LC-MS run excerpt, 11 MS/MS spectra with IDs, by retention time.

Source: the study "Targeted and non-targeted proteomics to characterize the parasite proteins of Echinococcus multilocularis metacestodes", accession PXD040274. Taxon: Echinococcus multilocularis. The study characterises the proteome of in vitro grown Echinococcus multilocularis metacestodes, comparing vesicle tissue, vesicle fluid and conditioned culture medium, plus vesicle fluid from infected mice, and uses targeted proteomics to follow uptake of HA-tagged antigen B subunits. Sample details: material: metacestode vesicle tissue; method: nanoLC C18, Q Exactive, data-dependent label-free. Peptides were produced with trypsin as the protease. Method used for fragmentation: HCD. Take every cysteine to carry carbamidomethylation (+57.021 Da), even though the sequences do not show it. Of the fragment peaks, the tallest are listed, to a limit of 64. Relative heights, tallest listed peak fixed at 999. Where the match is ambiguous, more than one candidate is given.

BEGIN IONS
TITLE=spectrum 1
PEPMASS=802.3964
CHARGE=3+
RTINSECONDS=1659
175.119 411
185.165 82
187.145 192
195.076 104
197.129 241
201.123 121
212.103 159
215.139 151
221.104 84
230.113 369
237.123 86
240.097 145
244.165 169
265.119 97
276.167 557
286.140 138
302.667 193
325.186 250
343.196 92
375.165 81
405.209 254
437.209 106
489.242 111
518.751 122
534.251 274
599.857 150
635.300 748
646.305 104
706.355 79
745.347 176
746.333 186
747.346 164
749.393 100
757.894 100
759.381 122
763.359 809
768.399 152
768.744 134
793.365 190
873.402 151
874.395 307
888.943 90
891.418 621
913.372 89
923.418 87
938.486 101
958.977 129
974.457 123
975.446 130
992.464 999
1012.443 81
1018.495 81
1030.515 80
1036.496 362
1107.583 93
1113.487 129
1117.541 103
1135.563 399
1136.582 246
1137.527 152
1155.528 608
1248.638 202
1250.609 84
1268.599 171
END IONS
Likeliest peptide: LTQFTDKSDVLYTQQTEETR as its M+2 isotope
How sure: very strong
Residues whose order the peaks leave open: L1-T2, F4-D9
Explained peaks: 175.12 is y1; 187.15 is a2; 197.13 is b2-H2O; 212.10 is TQ-H2O internal; 215.14 is b2; 230.11 is TQ internal; 237.12 is YT-CO internal; 265.12 is YT internal; 276.17 is y2; 325.19 is b3-H2O; 343.20 is b3; 405.21 is y3; 437.21 is y7-H2O^2+; 518.75 is b9^2+; 534.25 is y4; 635.30 is y5; 706.36 is b12^2+; 745.35 is y6-H2O; 746.33 is y6-NH3; 763.36 is y6; 873.40 is y7-H2O; 874.40 is y7-NH3; 891.42 is y7; 974.46 is y8-H2O; 975.45 is y8-NH3; 992.46 is y8; 1036.50 is b9; 1135.56 is b10; 1137.53 is y9-H2O; 1155.53 is y9; 1248.64 is b11; 1250.61 is y10-H2O

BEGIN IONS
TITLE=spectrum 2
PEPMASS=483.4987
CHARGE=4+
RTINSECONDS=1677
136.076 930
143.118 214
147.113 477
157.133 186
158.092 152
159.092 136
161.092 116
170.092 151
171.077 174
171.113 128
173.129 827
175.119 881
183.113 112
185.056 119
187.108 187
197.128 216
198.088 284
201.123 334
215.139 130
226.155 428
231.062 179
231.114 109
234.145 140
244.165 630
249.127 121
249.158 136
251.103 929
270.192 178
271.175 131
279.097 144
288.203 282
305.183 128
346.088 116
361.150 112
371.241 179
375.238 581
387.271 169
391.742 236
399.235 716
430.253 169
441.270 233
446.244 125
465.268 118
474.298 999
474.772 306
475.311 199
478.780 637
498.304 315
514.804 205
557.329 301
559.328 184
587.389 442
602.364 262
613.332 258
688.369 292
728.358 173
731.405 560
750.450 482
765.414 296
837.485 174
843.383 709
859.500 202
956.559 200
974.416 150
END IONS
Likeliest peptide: RLEVDDDMPKENISLR as its M+1 isotope
How sure: very strong
Residues whose order the peaks leave open: R1-L2, N12-I13
Explained peaks: 158.09 is y1-NH3; 175.12 is y1; 270.19 is b2; 271.18 is y2-NH3; 288.20 is y2; 346.09 is DDD internal; 371.24 is a3; 375.24 is y3; 399.24 is b3; 430.25 is y7^2+; 478.78 is y8^2+; 498.30 is b4; 602.36 is y5; 613.33 is b5; 728.36 is b6; 731.41 is y6; 843.38 is b7; 859.50 is y7; 956.56 is y8

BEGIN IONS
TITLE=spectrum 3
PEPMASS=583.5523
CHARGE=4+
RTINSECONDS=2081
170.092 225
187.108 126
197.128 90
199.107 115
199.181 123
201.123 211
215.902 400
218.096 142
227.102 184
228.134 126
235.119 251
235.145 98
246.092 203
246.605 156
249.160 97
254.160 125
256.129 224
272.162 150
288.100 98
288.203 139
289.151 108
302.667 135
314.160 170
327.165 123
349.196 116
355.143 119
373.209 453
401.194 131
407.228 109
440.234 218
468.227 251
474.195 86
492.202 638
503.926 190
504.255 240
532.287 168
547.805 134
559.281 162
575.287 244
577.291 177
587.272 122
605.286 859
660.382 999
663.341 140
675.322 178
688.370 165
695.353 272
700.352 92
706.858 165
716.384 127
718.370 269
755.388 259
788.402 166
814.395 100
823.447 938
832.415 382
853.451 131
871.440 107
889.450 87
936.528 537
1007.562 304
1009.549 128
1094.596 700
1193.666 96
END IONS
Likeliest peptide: HPPCIINMSSVSAIYPRPYK as its M+1 isotope
How sure: very strong
Residues whose order the peaks leave open: H1-P2, P3-C4, M8-S10, P16-R17, P18-K20
Explained peaks: 187.11 is SV internal; 218.10 is NM-CO internal; 228.13 is IN internal; 235.12 is b2; 246.09 is NM internal; 246.61 is b4^2+; 254.16 is PR internal; 272.16 is SAI internal; 314.16 is b3-H2O; 355.14 is PPC internal; 407.23 is y3; 468.23 is PPCI internal; 474.20 is b4-H2O; 492.20 is b4; 547.81 is y9^2+; 577.29 is a5; 587.27 is b5-H2O; 605.29 is b5; 660.38 is y5; 695.35 is PPCIIN internal; 700.35 is b6-H2O; 718.37 is b6; 814.40 is b7-H2O; 823.45 is y6; 832.42 is b7; 936.53 is y7; 1007.56 is y8; 1094.60 is y9; 1193.67 is y10

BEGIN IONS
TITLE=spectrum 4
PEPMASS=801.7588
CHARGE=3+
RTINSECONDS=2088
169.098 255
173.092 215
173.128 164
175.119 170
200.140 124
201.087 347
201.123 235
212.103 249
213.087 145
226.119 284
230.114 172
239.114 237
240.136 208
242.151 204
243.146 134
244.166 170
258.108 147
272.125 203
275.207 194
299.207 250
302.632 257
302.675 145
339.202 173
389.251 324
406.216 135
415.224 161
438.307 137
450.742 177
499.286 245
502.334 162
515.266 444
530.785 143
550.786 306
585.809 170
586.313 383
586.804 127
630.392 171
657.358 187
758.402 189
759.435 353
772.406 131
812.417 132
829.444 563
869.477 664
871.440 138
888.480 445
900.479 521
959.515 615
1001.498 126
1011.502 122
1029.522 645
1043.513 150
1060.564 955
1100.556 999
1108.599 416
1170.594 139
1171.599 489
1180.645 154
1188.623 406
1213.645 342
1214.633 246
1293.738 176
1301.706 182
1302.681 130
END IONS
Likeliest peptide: KAVTQETAAEALQTAEEQLNKK as its M+2 isotope
How sure: very strong
Residues whose order the peaks leave open: K1-A2, Q5-E6
Explained peaks: 173.09 is TA internal; 173.13 is VT-CO internal; 200.14 is b2; 201.09 is AE internal; 201.12 is VT internal; 212.10 is TQ-H2O internal; 230.11 is TQ internal; 242.15 is LQ internal; 243.15 is NK internal; 258.11 is QE internal; 272.13 is AAE internal; 275.21 is y2; 299.21 is b3; 389.25 is y3; 406.22 is b8-H2O^2+; 415.22 is b8^2+; 450.74 is b9^2+; 502.33 is y4; 515.27 is b10^2+; 530.79 is y9^2+; 550.79 is b11^2+; 585.81 is y10-H2O^2+; 586.31 is y10-H2O^2+ iso1; 630.39 is y5; 657.36 is b6; 758.40 is b7; 759.44 is y6; 812.42 is b8-NH3; 829.44 is b8; 888.48 is y7; 900.48 is b9; 959.52 is y8; 1001.50 is y18^2+; 1011.50 is b10-H2O; 1029.52 is b10; 1043.51 is y19-NH3^2+; 1060.56 is y9; 1100.56 is b11; 1171.60 is y10-NH3; 1188.62 is y10; 1213.65 is b12; 1301.71 is y11

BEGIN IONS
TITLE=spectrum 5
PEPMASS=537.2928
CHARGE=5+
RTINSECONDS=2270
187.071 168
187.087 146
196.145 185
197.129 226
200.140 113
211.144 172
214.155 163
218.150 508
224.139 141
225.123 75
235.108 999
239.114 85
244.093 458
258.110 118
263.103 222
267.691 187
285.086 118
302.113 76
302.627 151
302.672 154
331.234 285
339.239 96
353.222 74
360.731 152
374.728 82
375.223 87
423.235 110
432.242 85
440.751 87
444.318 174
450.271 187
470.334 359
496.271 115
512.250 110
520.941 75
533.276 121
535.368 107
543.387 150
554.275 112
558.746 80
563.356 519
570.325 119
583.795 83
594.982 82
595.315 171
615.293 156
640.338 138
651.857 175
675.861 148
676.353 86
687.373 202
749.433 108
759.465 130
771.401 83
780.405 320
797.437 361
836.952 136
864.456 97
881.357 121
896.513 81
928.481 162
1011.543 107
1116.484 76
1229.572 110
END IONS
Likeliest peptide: QLKPLWDQLGEAYKDHSEVIIAK as its M+1 isotope
How sure: very strong
Residues whose order the peaks leave open: Q1-K3, P4-Q8, G10-E11, S17-E18, A22-K23
Explained peaks: 200.14 is y2-H2O; 214.16 is a2; 218.15 is y2; 224.14 is b2-H2O; 225.12 is b2-NH3; 258.11 is GEA internal; 331.23 is y3; 339.24 is LKP internal; 353.22 is b3-NH3; 374.73 is b6-H2O^2+; 375.22 is b6-NH3^2+; 432.24 is b7-H2O^2+; 444.32 is y4; 450.27 is b4-NH3; 496.27 is b8-H2O^2+; 512.25 is PLWD internal; 543.39 is y5; 563.36 is b5-NH3; 570.33 is y10^2+; 651.86 is y11^2+; 687.37 is y12^2+; 749.43 is b6-NH3; 759.47 is y7; 771.40 is y20^3+; 780.41 is y14^2+; 836.95 is y15^2+; 864.46 is b7-NH3; 896.51 is y8; 1011.54 is y9

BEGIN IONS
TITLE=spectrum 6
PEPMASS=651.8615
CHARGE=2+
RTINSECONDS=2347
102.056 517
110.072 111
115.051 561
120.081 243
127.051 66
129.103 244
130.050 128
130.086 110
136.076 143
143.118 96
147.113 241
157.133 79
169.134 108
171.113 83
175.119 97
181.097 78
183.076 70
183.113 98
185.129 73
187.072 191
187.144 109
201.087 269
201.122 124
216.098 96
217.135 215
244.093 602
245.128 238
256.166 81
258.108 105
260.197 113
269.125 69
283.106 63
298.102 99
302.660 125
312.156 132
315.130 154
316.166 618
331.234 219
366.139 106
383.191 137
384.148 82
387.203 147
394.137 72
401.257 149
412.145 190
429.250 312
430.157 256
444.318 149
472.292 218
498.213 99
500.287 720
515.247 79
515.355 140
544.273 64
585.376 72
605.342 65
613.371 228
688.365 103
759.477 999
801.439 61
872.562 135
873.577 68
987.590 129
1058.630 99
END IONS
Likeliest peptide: GGEADIPFALAIK as its M+1 isotope
How sure: very strong
Residues whose order the peaks leave open: P7-F8
Explained peaks: 102.06 is Imm-E; 115.05 is b2; 120.08 is Imm-F; 129.10 is y1-H2O; 130.09 is y1-NH3; 147.11 is y1; 216.10 is a3; 244.09 is b3; 256.17 is ALA internal; 258.11 is GEA internal; 260.20 is y2; 315.13 is b4; 316.17 is PFA internal; 331.23 is y3; 412.15 is b5-H2O; 429.25 is IPFA internal; 430.16 is b5; 444.32 is y4; 500.29 is PFALA internal; 515.36 is y5; 613.37 is PFALAI internal; 759.48 is y7; 872.56 is y8; 987.59 is y9; 1058.63 is y10

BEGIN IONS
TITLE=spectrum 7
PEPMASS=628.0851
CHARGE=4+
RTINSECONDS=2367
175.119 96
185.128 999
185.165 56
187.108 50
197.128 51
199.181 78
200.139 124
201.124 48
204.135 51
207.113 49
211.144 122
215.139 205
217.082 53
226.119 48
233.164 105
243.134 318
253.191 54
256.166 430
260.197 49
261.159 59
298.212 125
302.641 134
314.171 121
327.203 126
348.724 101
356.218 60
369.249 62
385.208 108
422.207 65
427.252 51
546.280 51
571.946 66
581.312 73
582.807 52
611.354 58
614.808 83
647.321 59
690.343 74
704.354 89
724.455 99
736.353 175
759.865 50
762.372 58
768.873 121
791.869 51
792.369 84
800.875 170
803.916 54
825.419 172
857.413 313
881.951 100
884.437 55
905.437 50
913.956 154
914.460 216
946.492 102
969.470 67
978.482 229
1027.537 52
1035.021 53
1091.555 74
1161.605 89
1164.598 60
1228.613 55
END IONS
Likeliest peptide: IALAALEILENEHLAERAEAM(ox)GK as its M+1 isotope
How sure: very strong
Residues whose order the peaks leave open: I1-A2, L6-E7, N11-E12, L14-E19, A20-M21, G22-K23
Explained peaks: 185.13 is b2; 187.11 is y2-NH3; 204.14 is y2; 215.14 is LE-CO internal; 243.13 is LE internal; 256.17 is ALA internal; 298.21 is b3; 302.64 is y6-H2O^2+; 314.17 is ALE internal; 327.20 is ALAA internal; 356.22 is LEI internal; 369.25 is b4; 385.21 is AALE internal; 422.21 is y4; 546.28 is y10^2+; 571.95 is y15^3+; 582.81 is y11-CH4SO^2+; 614.81 is y11^2+; 690.34 is y18^3+; 704.35 is y13-CH4SO^2+; 736.35 is y13^2+; 768.87 is y14-CH4SO^2+; 791.87 is y14-H2O^2+; 792.37 is y14-H2O^2+ iso1; 800.88 is y14^2+; 825.42 is y15-CH4SO^2+; 857.41 is y15^2+; 905.44 is y16-NH3^2+; 913.96 is y16^2+; 914.46 is y16^2+ iso1; 969.47 is y17-H2O^2+; 1035.02 is y18^2+; 1091.56 is y10; 1228.61 is y11

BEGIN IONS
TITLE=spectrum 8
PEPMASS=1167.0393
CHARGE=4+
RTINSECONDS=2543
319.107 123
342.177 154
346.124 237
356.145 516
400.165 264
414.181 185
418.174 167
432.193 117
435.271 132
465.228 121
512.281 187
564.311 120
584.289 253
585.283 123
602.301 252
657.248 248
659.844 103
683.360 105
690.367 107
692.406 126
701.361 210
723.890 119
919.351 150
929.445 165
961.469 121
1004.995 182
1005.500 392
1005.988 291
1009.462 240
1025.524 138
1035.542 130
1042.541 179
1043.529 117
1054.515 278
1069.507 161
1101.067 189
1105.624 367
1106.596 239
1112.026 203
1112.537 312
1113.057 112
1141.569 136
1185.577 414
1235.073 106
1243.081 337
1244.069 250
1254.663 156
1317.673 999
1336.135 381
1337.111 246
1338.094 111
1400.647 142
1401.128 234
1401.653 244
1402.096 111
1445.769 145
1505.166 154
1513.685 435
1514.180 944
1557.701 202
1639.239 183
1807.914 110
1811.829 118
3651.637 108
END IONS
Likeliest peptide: VCGTIAVNNLSEEYSPEEWDFDVSCQSTKPDANEVKEFLR as its M+2 isotope
How sure: strong
Residues whose order the peaks leave open: V1-T4, I5-A6, S11-S15, P16-E17, C25-T28, P30-V35, F38-R40
Explained peaks: 319.11 is CGT internal; 342.18 is NNL internal; 346.12 is SEE internal; 356.15 is PEE internal; 400.17 is b4-H2O; 418.17 is b4; 432.19 is CGTI internal; 435.27 is y3; 564.31 is y4; 584.29 is b6-H2O; 602.30 is b6; 657.25 is PEEWD internal; 683.36 is b7-H2O; 692.41 is y5; 701.36 is b7; 929.45 is b9; 961.47 is y16^2+; 1005.00 is y17^2+; 1005.50 is y17^2+ iso1; 1009.46 is y25^3+; 1042.54 is b10; 1054.52 is y18^2+; 1112.03 is y19^2+; 1112.54 is b11-NH3; 1185.58 is y20^2+; 1243.08 is y21^2+; 1317.67 is y11; 1336.14 is y22^2+; 1400.65 is y23^2+; 1445.77 is y12; 1505.17 is y25-NH3^2+; 1513.69 is y25^2+; 1514.18 is y25^2+ iso1

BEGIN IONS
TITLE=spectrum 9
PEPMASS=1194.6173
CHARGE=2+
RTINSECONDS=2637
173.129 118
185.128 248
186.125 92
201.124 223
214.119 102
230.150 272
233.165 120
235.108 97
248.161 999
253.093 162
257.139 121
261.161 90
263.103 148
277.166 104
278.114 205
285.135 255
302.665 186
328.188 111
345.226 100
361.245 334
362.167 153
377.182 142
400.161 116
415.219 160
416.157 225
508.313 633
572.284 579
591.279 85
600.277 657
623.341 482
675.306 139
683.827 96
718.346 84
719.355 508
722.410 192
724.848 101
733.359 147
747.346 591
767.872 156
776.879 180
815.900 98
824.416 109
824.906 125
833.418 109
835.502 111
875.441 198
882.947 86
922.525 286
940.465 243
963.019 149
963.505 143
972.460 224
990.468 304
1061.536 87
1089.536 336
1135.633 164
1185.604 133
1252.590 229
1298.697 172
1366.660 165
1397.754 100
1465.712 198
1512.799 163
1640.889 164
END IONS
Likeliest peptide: AIYDHFKDVYNVSLVDFITK as its M+1 isotope
How sure: very strong
Residues whose order the peaks leave open: A1-I2, Y3-D4, T19-K20
Explained peaks: 173.13 is SL-CO internal; 185.13 is b2; 186.13 is NV-CO internal; 201.12 is SL internal; 214.12 is NV internal; 230.15 is y2-H2O; 233.17 is FI-CO internal; 235.11 is DF-CO internal; 248.16 is y2; 253.09 is DH internal; 257.14 is HF-CO internal; 261.16 is FI internal; 263.10 is DF internal; 278.11 is YN internal; 285.14 is HF internal; 328.19 is LVD internal; 361.25 is y3; 377.18 is VYN internal; 400.16 is DHF internal; 415.22 is SLVD internal; 416.16 is YDH internal; 508.31 is y4; 572.28 is a5; 600.28 is b5; 623.34 is y5; 675.31 is b11-NH3^2+; 683.83 is b11^2+; 719.36 is a6; 722.41 is y6; 724.85 is b12-NH3^2+; 733.36 is b12^2+; 747.35 is b6; 767.87 is b13-H2O^2+; 776.88 is b13^2+; 824.42 is b14-H2O^2+; 824.91 is b14-NH3^2+; 833.42 is b14^2+; 875.44 is b7; 882.95 is b15^2+; 922.53 is y8; 940.47 is b16^2+; 963.02 is y16^2+; 972.46 is b8-H2O; 990.47 is b8; 1061.54 is b18-H2O^2+; 1089.54 is b9; 1135.63 is y10; 1185.60 is parent-NH3^2+; 1252.59 is b10; 1298.70 is y11; 1465.71 is b12; 1512.80 is y13; 1640.89 is y14

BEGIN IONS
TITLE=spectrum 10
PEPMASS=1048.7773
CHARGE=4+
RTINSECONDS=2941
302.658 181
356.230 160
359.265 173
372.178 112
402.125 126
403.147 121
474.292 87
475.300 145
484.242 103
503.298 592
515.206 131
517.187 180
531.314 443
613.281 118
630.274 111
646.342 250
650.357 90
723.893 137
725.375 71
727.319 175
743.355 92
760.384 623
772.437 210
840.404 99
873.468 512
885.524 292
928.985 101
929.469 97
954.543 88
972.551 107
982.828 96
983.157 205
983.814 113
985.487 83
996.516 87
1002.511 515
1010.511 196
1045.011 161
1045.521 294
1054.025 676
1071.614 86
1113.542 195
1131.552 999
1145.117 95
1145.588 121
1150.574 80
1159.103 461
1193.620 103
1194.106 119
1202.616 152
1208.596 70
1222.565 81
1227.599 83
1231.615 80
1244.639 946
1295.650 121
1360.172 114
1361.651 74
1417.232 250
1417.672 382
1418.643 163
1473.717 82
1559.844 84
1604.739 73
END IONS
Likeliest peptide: KGVAFPTAISVNNFICHYSPISGEENIIEELNDGDLVK as its M+2 isotope
How sure: strong
Residues whose order the peaks leave open: K1-A4, P6-A8, C16-H17, P20-I21, G23-E24, N26-I27, L36-K38
Explained peaks: 356.23 is b4; 359.27 is y3; 372.18 is y7-NH3^2+; 402.13 is NDGD internal; 403.15 is SGEE internal; 474.29 is y4; 475.30 is a5; 484.24 is PISGE internal; 503.30 is b5; 531.31 is y5; 613.28 is PISGEE internal; 646.34 is y6; 650.36 is b13^2+; 723.89 is b14^2+; 743.36 is y7-NH3; 760.38 is y7; 772.44 is b8; 873.47 is y8; 885.52 is b9; 928.99 is b17^2+; 954.54 is b10-H2O; 972.55 is b10; 982.83 is b27^3+; 983.16 is b27^3+ iso1; 985.49 is y9-NH3; 1002.51 is y9; 1010.51 is b18^2+; 1045.01 is b19-H2O^2+; 1045.52 is b19-NH3^2+; 1054.03 is b19^2+; 1071.61 is b11; 1113.54 is y10-H2O; 1131.55 is y10; 1150.57 is b21-NH3^2+; 1159.10 is b21^2+; 1194.11 is b22-NH3^2+; 1202.62 is b22^2+; 1227.60 is y11-NH3; 1244.64 is y11; 1295.65 is b24^2+; 1360.17 is b25^2+; 1473.72 is b27^2+; 1559.84 is b15

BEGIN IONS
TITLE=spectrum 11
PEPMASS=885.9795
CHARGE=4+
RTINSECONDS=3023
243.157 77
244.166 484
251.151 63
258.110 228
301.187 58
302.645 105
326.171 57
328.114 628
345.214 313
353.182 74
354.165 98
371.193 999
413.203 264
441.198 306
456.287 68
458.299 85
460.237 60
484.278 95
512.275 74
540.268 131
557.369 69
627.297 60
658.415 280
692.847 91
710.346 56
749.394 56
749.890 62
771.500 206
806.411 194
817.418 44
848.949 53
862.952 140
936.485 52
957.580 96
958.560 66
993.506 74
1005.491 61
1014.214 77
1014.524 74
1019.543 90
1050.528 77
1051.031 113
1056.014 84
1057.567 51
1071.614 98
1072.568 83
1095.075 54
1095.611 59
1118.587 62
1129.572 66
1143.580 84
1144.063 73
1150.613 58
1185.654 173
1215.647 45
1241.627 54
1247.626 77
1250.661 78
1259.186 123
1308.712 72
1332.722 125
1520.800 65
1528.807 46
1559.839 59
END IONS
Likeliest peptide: IQEIPDDIVSLQHLEHLNLFNNWITVITPK as its M+1 isotope
How sure: very strong
Residues whose order the peaks leave open: I1-E3, P5-I8, L11-Q12, H13-L17, N18-L19, P29-K30
Explained peaks: 244.17 is y2; 251.15 is HL internal; 258.11 is QE internal; 326.17 is IPD internal; 328.11 is PDD internal; 345.21 is y3; 353.18 is b3-H2O; 354.17 is b3-NH3; 371.19 is b3; 441.20 is IPDD internal; 458.30 is y4; 484.28 is b4; 540.27 is PDDIV internal; 557.37 is y5; 627.30 is PDDIVS internal; 658.42 is y6; 771.50 is y7; 957.58 is y8; 1019.54 is y26^3+; 1071.61 is y9; 1095.08 is y18^2+; 1150.61 is y19-NH3^2+; 1185.65 is y10; 1215.65 is y20^2+; 1250.66 is y21-NH3^2+; 1259.19 is y21^2+; 1308.71 is y22^2+; 1332.72 is y11; 1528.81 is y26^2+; 1559.84 is y13